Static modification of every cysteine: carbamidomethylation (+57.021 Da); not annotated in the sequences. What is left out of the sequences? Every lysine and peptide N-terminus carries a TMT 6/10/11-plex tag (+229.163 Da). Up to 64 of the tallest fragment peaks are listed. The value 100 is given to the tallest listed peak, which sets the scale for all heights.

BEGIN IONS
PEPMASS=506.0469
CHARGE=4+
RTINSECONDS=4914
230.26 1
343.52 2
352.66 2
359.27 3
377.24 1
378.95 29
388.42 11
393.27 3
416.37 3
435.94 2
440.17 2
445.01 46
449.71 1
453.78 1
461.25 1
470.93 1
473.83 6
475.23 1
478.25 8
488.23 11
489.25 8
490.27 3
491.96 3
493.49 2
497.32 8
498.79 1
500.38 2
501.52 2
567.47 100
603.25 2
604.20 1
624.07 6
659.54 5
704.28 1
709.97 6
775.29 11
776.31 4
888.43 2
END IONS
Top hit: FIITALPSIYHCK 99%
Modified residues: only the fixed ones
Elemental formula: C90[13C]8H155N19[15N]2O22S
Calculated mass: 2020.1585 Da
Explained intensity: 66%
Species: Mus musculus
Order not shown by the fragments: F1-I3, P7-K13
Interpreted peaks:
y1-17 359.27
b5^2 388.42
y8^3 416.37
b6^2 445.01
y7^2 567.47
b3 603.25
b3+i 604.20
y8^2 624.07
y9^2 659.54
y10^2 709.97
b5 775.29
b5+i 776.31
b6 888.43

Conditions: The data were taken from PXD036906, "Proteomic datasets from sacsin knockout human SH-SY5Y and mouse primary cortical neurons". This sample is of Mus musculus origin. Digestion protease: trypsin. The technique used to fragment the peptides was CID. Fragment m/z values are accurate only to about 0.5.